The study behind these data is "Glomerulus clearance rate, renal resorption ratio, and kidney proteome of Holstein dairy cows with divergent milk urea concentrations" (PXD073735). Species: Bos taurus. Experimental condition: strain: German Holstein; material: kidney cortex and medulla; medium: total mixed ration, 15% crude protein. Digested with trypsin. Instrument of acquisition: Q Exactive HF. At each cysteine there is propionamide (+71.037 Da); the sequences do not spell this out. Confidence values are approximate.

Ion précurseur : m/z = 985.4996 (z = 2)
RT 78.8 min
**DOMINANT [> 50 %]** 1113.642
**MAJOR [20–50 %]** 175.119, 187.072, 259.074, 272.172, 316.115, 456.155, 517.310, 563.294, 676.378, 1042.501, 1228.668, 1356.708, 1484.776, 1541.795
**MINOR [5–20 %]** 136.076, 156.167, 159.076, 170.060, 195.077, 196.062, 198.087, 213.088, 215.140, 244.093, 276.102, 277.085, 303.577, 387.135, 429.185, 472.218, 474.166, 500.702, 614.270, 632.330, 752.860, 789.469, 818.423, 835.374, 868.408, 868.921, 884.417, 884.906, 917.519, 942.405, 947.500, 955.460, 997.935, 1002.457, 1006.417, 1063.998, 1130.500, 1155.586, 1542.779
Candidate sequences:
1. GEELGGAQDPVQLLSGFPR, 0.99
Mods: none
Elemental formula: C86H136N24O29
Precursor mass error: -3.0 ppm
Explained intensity: 48%
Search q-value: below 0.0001
Source protein: UBX domain-containing protein 1 (UBXN1, Q32KW2)
Protein positions: 248-266
Organism: Bos taurus
Neutral mass: 1968.985 Da
Order taken from the database: G1-E2, G6-A7, P10-V11, S15-F17
Identified fragments: a2 159.076; y1 175.119; b2 187.072; DP internal 213.088; QD internal 244.093; y2 272.172; b3 316.115; y5 563.294; b7 614.270; y6 676.378; y7 789.469; y8 917.519; y10 1113.642; y11 1228.668; y12 1356.708; y14 1484.776; y15 1541.795